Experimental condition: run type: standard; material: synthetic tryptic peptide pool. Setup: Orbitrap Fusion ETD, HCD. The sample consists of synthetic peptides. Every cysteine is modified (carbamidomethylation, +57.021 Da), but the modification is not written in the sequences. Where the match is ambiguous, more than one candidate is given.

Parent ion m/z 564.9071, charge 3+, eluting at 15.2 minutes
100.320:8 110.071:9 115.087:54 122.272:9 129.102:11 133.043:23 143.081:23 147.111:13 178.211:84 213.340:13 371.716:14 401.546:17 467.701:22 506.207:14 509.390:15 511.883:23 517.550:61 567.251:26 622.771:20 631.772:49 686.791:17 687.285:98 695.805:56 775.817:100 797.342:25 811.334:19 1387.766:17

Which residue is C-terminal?
Arginine (R)

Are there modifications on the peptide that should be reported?
Nope.

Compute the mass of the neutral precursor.
1691.699 Da, i.e. (m/z − 1.00728) × 3.

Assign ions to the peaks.
110.071 imm. H, 115.087 a2, 133.043 imm. C(cam), 143.081 b2, 467.701 y7(2+), 517.550 y12(3+), 567.251 y9(2+), 622.771 y10-H2O(2+), 631.772 y10(2+), 686.791 y11-H2O(2+), 687.285 y11-NH3(2+), 695.805 y11(2+), 775.817 y12(2+), 797.342 y6, 811.334 y13(2+)

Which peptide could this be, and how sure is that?
1) AACQEAQHYQDESR 99%